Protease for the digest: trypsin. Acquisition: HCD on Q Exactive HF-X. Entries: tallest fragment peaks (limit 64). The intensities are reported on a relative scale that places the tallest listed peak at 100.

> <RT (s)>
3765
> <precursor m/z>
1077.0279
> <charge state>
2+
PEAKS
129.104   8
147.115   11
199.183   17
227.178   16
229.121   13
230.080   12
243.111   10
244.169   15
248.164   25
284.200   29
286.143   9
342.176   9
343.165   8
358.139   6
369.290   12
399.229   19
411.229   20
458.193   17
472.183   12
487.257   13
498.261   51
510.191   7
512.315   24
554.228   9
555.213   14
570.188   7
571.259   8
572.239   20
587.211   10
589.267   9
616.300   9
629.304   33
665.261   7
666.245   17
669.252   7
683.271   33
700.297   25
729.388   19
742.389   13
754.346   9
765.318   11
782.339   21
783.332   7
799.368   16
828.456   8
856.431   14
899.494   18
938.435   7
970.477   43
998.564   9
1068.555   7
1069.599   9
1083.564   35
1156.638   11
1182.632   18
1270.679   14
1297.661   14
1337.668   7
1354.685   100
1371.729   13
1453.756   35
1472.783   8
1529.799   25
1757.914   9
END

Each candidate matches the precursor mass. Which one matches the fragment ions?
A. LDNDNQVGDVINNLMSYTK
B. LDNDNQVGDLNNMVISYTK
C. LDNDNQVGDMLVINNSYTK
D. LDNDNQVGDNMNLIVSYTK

Option A, LDNDNQVGDVINNLMSYTK. Series b and y, matched ions: 19 for A, 14 for B, 14 for C and 15 for D.

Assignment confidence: 99%
What each peak is: {"1354.685": "y12", "498.261": "y4", "970.477": "y8", "1083.564": "y9", "1453.756": "y13", "629.304": "y5", "683.271": "b6-NH3", "700.297": "b6", "248.164": "y2", "782.339": "b7-NH3", "411.229": "y3", "572.239": "b5", "1182.632": "y10", "458.193": "b4", "799.368": "b7", "856.431": "y7", "555.213": "b5-NH3", "1297.661": "y11", "742.389": "y6", "229.121": "b2", "230.080": "internal-DN", "472.183": "internal-NDNQ", "147.115": "y1", "243.111": "internal-NQ", "554.228": "b5-H2O", "343.165": "b3", "129.104": "y1-H2O", "1337.668": "y12-NH3", "358.139": "internal-DNQ"}
Apparently also in the isolation window: IIGIDLGTTNSAVAVLEGGEPK (2+, m/z 1077.60): b2 227.178, y2 244.169, b3 284.200, y5 487.257, b5 512.315, y6 616.300, y7 729.388, y8 828.456, y9 899.494, b10 998.564, y11 1069.599, b12 1156.638, y13 1270.679, y14 1371.729, y15 1472.783, y16 1529.799, y18 1757.914